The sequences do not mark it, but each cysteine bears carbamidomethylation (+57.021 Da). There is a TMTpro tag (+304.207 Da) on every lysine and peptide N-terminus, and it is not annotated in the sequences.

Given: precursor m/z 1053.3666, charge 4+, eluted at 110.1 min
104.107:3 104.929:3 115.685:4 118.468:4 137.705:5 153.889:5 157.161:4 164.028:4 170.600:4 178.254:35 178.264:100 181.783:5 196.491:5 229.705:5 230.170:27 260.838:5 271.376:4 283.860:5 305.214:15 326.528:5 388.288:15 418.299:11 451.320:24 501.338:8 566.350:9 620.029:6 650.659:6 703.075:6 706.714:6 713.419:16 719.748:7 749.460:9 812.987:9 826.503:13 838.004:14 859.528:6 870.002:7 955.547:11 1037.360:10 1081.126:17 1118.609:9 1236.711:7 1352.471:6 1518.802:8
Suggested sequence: LM(ox)ALSNEIKNPTIPLKSELAYEIFDK, 90%
Modifications: oxidation on M2
Theoretical neutral mass: 4209.4117 Da
Bonds covered: 12 of 25
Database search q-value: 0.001
Protein match: Myomesin 2 (Myom2, Q14BI5)
Location: 1004-1029
Organism: Mus musculus
Observed mass: 4209.437 Da
Order not fixed by the main ion series: M2-L4, S5-K9, P11-I13, P14-K16, S17-A20
Marked peaks:
- 305.21: tag ion
- 418.30: b1
- 451.32: y1
- 501.34: b2-CH4SO
- 566.35: y2
- 713.42: y3
- 749.46: b4
- 812.99: b9++
- 826.50: y4
- 859.53: int. PLKSE
- 870.00: b10++
- 955.55: y5
- 1037.36: p-CH4SO++++
- 1081.13: y13++
- 1118.61: y6
- 1236.71: y16++
- 1518.80: y10

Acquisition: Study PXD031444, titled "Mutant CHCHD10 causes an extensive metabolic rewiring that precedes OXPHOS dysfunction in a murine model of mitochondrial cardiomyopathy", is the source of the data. Sample origin: Mus musculus. Cleaved with trypsin. Fragment spectra were generated by HCD and measured on Orbitrap Fusion Lumos.